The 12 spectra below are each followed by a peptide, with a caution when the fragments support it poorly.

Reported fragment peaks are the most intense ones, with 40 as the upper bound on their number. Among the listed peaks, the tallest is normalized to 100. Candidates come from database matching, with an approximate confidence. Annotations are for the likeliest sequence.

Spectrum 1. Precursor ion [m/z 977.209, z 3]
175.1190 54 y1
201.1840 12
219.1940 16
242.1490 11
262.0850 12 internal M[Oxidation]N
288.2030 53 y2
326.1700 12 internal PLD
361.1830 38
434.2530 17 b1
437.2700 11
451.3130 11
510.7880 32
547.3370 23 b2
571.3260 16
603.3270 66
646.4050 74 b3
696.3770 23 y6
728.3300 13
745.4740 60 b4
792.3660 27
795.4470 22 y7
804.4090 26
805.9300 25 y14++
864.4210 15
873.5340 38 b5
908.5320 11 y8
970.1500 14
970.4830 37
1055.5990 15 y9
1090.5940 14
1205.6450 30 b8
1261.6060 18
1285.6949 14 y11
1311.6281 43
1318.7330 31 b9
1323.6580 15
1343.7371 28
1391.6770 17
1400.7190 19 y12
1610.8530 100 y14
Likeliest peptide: [iTRAQ8plex]-ELVVQM[Oxidation]NAIPLDTEFIVHVGDIR as its M+1 isotope
Probability: 0.99
Could also be: none
Modified residues: an iTRAQ 8-plex tag on the N-terminus and oxidation on M6; Share of listed intensity explained: 57%; Bonds covered: 15 of 22; Organism: Phaeodactylum tricornutum

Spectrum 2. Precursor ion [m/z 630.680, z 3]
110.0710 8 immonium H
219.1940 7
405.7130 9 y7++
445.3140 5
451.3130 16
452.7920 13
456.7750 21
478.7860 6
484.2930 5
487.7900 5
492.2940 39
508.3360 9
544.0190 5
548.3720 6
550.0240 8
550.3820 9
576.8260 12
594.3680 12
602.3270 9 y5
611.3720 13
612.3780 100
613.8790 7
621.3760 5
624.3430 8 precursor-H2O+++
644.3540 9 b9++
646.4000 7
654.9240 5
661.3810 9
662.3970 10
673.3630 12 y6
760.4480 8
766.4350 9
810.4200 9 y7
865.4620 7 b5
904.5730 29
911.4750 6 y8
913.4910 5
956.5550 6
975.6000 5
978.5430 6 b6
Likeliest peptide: [iTRAQ8plex]-DQGFLLTHALANER as its M+1 isotope
Probability: 0.65
Could also be: none

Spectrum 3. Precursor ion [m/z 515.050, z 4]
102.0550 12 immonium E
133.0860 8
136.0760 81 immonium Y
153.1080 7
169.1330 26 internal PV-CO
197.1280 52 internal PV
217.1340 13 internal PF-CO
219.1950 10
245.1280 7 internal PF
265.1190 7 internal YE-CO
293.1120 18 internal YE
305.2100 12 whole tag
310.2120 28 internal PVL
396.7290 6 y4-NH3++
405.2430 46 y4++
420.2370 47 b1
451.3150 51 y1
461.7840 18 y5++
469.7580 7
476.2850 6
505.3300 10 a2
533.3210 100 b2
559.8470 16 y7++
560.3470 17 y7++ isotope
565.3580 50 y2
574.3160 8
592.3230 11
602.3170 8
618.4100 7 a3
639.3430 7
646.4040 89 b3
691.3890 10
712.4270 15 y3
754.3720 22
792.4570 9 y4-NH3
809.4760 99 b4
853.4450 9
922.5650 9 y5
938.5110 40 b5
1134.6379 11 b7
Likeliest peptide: [iTRAQ8plex]-DLLYEPVLPFNK[iTRAQ8plex] as its M+1 isotope
Probability: 0.99
Could also be: none
Modified residues: an iTRAQ 8-plex tag on the N-terminus and an iTRAQ 8-plex tag on K12; Share of listed intensity explained: 89%; Bonds covered: 10 of 11; Organism: Phaeodactylum tricornutum

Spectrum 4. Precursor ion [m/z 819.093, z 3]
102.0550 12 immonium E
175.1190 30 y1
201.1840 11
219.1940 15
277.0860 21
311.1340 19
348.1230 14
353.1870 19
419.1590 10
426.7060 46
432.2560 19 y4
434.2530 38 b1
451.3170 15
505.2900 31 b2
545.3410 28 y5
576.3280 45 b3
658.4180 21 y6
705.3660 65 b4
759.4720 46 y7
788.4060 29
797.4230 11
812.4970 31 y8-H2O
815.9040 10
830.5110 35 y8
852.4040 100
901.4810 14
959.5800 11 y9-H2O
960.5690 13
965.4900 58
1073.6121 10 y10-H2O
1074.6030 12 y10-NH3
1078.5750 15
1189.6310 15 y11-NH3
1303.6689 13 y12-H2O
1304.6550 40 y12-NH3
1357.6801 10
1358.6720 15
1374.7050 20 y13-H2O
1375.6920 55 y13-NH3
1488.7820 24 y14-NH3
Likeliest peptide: [iTRAQ8plex]-EAAEMILADDNFATIISAVR as its M+1 isotope
Probability: 0.90
Could also be: none
Modified residues: an iTRAQ 8-plex tag on the N-terminus; Share of listed intensity explained: 57%; Bonds covered: 10 of 19

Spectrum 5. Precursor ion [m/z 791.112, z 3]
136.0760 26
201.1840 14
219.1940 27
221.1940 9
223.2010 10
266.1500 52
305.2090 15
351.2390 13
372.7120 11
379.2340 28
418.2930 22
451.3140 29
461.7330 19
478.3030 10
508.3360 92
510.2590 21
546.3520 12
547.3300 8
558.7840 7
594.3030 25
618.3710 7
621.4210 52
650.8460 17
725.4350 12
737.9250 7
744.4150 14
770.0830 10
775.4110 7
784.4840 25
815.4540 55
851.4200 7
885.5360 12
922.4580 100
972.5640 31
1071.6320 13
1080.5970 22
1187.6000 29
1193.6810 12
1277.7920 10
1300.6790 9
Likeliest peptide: unassigned

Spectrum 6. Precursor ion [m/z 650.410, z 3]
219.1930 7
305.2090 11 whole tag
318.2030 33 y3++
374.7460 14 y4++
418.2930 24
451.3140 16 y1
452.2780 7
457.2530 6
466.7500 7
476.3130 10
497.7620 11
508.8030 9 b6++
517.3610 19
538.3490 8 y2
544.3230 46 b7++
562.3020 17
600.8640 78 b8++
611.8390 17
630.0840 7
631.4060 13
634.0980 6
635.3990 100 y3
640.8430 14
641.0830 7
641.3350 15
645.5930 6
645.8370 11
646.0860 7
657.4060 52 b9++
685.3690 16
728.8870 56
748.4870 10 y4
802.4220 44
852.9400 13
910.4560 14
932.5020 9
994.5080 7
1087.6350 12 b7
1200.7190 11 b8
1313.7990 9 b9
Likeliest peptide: [iTRAQ8plex]-RIIDDVAILPSK[iTRAQ8plex] as its M+1 isotope
Probability: 0.99
Could also be: none
Modified residues: an iTRAQ 8-plex tag on the N-terminus and an iTRAQ 8-plex tag on K12; Share of listed intensity explained: 53%; Bonds covered: 6 of 11; Organism: Phaeodactylum tricornutum

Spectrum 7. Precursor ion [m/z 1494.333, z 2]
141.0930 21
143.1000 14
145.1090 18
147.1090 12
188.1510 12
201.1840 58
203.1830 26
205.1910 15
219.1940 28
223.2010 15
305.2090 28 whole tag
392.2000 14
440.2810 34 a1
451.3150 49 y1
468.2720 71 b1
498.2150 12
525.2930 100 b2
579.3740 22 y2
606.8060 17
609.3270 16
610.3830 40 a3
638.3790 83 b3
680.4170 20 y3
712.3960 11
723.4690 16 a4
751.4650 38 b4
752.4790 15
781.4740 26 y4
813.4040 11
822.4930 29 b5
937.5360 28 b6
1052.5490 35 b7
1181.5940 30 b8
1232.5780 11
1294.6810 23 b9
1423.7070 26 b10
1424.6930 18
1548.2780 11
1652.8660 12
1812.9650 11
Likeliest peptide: [iTRAQ8plex]-YGLLADDELELDTVLQLTTQK[iTRAQ8plex] as its M+1 isotope
Probability: 0.98
Could also be: none
Modified residues: an iTRAQ 8-plex tag on the N-terminus and an iTRAQ 8-plex tag on K21; Share of listed intensity explained: 65%; Bonds covered: 14 of 20; Organism: Phaeodactylum tricornutum

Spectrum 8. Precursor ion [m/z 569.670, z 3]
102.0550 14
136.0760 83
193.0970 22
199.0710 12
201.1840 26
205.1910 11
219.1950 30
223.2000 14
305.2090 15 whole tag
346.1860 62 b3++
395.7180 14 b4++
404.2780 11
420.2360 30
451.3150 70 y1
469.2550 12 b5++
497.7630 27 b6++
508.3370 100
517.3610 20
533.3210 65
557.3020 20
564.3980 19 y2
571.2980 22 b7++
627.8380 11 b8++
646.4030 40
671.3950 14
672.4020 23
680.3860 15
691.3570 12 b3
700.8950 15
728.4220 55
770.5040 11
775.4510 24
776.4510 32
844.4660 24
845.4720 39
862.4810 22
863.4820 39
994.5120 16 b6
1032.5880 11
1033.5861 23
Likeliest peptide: [iTRAQ8plex]-RDDVFGFLK[iTRAQ8plex] as its M+2 isotope
Probability: 0.99
Could also be: none
Modified residues: an iTRAQ 8-plex tag on the N-terminus and an iTRAQ 8-plex tag on K9; Share of listed intensity explained: 25%; Bonds covered: 6 of 8; Organism: Phaeodactylum tricornutum

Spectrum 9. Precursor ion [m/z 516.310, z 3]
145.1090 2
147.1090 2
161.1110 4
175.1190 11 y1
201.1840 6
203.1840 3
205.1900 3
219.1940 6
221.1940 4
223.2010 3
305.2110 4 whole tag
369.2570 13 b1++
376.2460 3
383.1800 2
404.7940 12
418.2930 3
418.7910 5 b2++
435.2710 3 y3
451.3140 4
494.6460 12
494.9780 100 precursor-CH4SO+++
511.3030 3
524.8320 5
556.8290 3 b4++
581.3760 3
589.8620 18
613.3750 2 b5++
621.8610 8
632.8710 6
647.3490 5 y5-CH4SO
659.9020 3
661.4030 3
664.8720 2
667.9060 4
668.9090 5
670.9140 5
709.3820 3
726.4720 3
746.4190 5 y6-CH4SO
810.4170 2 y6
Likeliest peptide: [iTRAQ8plex]-K[iTRAQ8plex]VM[Oxidation]Q[Deamidated]LFR
Probability: 0.60
Could also be: none

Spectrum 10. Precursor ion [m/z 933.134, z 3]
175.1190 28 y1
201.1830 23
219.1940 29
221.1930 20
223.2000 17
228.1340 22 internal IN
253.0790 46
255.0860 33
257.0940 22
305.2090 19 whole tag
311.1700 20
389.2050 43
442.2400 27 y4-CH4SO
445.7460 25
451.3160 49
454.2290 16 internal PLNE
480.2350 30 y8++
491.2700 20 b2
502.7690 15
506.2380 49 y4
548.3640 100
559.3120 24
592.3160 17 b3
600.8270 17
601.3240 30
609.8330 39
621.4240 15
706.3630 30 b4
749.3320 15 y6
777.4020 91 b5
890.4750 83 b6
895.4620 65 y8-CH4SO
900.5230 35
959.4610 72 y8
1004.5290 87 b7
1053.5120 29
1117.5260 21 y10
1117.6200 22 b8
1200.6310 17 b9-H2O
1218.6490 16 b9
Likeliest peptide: [iTRAQ8plex]-ADTNAINITLN[Deamidated]SFGTPLNEPSM[Oxidation]R
Probability: 0.50
Could also be: [iTRAQ8plex]-ADTNAINITLNSFGTPLNEPSM[Oxidation]R as its M+1 isotope, 0.35
Organism: Phaeodactylum tricornutum

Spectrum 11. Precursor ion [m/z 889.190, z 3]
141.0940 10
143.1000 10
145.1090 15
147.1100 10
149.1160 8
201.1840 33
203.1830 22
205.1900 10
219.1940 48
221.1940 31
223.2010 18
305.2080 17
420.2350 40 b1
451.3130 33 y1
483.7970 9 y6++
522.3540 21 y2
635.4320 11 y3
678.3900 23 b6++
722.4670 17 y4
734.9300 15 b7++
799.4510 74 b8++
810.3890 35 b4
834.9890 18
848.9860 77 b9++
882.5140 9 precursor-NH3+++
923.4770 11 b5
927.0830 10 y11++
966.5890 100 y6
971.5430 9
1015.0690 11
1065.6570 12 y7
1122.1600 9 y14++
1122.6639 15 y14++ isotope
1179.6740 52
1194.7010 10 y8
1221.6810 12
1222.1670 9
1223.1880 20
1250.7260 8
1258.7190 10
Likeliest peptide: [iTRAQ8plex]-DFQDIK[iTRAQ8plex]LEVPFSLAK[iTRAQ8plex] as its M+3 isotope
Probability: 0.99
Could also be: none
Modified residues: an iTRAQ 8-plex tag on the N-terminus, an iTRAQ 8-plex tag on K6 and an iTRAQ 8-plex tag on K15; Share of listed intensity explained: 58%; Bonds covered: 11 of 14; Organism: Phaeodactylum tricornutum

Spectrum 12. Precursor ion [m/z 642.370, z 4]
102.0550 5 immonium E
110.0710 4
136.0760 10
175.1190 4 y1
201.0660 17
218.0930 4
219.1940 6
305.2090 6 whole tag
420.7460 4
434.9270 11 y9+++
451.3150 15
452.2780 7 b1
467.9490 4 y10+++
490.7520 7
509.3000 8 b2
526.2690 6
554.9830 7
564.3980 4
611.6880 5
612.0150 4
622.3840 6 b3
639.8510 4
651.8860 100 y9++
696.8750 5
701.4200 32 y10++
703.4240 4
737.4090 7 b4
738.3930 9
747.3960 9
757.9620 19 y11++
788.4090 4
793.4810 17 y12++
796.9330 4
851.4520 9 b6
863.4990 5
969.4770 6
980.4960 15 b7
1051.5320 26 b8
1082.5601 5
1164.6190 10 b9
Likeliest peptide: [iTRAQ8plex]-FGLDGGEAIVPALK[iTRAQ8plex]DAIDR as its M+1 isotope
Probability: 0.99
Could also be: none
Modified residues: an iTRAQ 8-plex tag on the N-terminus and an iTRAQ 8-plex tag on K14; Share of listed intensity explained: 66%; Bonds covered: 10 of 18; Organism: Phaeodactylum tricornutum

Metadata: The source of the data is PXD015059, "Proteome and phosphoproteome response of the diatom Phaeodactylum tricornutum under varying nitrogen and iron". The specimen is from Phaeodactylum tricornutum. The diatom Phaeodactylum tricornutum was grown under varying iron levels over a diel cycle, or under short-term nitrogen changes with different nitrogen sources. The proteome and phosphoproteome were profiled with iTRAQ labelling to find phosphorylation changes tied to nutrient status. Protease: trypsin. The measurements were made on LTQ Orbitrap Velos.